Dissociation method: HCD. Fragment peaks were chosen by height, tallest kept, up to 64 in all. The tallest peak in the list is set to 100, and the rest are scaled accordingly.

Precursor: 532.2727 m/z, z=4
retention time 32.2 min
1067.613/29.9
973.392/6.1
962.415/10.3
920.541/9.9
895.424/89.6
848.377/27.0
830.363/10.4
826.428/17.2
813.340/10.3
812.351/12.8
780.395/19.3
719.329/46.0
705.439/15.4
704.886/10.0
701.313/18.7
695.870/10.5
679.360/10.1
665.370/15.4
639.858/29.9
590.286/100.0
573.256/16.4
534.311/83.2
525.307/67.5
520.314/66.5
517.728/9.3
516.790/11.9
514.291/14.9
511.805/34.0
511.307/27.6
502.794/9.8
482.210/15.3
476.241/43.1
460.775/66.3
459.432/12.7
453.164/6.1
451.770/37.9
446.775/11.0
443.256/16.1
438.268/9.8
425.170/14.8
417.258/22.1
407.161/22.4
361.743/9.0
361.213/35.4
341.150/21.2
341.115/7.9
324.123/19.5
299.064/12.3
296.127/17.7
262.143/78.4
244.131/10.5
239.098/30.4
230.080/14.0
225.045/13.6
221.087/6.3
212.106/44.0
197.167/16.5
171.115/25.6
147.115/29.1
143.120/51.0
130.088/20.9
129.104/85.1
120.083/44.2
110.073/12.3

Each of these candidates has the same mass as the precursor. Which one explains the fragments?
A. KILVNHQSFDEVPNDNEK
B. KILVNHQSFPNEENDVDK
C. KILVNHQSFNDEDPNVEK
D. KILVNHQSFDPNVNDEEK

(B)
Ion types: b and y; matched: 7 for A, 14 for B, 7 for C and 7 for D.

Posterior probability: 0.99
Fragment ions: 590.286 (y5), 129.104 (y1-H2O), 534.311 (b9++), 262.143 (y2), 525.307 (b9-H2O++), 460.775 (b8++), 719.329 (y6), 120.083 (imm(F)), 212.106 (PN internal), 476.241 (y4), 451.770 (b8-H2O++), 361.213 (y3), 639.858 (b11++), 1067.613 (b9), 147.115 (y1), 848.377 (y7), 417.258 (b7++), 341.150 (PNE internal), 130.088 (y1-NH3), 701.313 (y6-H2O), 573.256 (y5-NH3), 230.080 (ND internal), 110.073 (imm(H)), 695.870 (b12-NH3++), 244.131 (y2-H2O), 830.363 (y7-H2O), 962.415 (y8), 920.541 (b8)